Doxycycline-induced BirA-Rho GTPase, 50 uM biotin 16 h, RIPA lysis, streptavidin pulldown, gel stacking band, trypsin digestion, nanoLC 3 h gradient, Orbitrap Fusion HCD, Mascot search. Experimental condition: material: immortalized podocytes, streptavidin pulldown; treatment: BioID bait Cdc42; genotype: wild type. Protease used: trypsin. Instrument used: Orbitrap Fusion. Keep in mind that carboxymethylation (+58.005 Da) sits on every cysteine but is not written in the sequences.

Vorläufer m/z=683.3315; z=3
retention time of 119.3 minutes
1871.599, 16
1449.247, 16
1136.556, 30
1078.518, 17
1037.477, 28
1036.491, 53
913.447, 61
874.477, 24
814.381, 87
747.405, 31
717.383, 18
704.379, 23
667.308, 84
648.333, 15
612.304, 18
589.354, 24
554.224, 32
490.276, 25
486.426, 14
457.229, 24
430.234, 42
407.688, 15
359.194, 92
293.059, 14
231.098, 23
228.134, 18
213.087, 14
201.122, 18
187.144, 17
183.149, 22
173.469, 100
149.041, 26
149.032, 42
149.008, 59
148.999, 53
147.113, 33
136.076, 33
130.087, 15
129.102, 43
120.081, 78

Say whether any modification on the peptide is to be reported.
None to report.

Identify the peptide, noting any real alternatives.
{"HESAEIFVVCQGFLAPDK": 0.99}

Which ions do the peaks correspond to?
147.11 y1 +K, 359.19 y3 +PD, 430.23 y4 +A, 747.41 y7 +GFL, 1036.49 y9 +CQ, 554.22 b5, 667.31 b6 +I, 814.38 b7 +F, 407.69 b7^2, 913.45 b8 +V, 457.23 b8^2, 129.10 y1-H2O, 130.09 y1-NH3, 213.09 PD internal, 120.08 imm. F

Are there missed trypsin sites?
None were missed.

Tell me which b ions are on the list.
b5, b6, b7 and b8.